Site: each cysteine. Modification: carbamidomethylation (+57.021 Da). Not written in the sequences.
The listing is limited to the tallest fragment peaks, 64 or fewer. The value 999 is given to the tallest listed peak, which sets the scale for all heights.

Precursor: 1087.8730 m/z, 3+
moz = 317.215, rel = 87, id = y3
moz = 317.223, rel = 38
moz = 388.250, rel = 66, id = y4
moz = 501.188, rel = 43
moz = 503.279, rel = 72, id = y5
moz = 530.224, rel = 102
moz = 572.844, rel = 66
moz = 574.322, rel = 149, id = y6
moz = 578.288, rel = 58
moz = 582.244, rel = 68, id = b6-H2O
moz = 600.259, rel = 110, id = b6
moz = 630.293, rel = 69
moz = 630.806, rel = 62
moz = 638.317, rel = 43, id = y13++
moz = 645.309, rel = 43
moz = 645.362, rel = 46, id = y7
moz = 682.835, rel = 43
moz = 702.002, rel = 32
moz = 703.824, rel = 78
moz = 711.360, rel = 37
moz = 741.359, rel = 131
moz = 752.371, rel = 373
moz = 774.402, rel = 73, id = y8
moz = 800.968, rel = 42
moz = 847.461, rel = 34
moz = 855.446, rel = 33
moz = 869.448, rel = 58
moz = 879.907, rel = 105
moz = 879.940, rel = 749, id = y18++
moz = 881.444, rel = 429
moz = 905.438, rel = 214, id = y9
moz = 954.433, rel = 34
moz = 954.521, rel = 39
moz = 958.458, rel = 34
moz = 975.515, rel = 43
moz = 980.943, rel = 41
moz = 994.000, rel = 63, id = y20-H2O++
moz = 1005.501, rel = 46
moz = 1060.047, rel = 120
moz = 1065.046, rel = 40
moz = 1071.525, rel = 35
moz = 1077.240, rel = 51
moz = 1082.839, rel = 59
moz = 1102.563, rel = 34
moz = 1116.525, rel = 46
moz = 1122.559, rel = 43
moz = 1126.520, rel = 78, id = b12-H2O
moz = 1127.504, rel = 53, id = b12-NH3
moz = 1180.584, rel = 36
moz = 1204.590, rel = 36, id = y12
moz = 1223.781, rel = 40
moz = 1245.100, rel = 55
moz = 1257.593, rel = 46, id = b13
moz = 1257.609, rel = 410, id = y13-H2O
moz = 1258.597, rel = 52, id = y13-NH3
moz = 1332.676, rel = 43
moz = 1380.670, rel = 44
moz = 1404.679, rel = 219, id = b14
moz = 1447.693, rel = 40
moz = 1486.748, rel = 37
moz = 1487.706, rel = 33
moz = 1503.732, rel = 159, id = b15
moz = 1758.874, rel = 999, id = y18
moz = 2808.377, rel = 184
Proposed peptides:
- DAVDQAGADTSIIFVPPAFAADAIMEAADAGIK - 0.90
Formula: C144H225N35O49S | Monoisotopic mass: 3260.5911 Da | Error: +1.9 ppm | Intensity explained: 55% | Cleavages seen: 13 of 32 | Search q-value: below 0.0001 | Order taken from the database: D1-A6, G7-I13, P16-A20, D22-I24, G31-K33

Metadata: Source organism: Flavobacterium johnsoniae. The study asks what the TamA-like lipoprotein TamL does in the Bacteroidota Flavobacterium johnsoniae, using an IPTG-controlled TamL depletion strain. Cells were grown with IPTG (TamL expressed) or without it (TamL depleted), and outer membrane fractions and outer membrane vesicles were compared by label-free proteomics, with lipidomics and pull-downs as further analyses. The sample: medium: CYE medium. The protein sample was treated with trypsin for digestion. Instrument used: timsTOF Pro.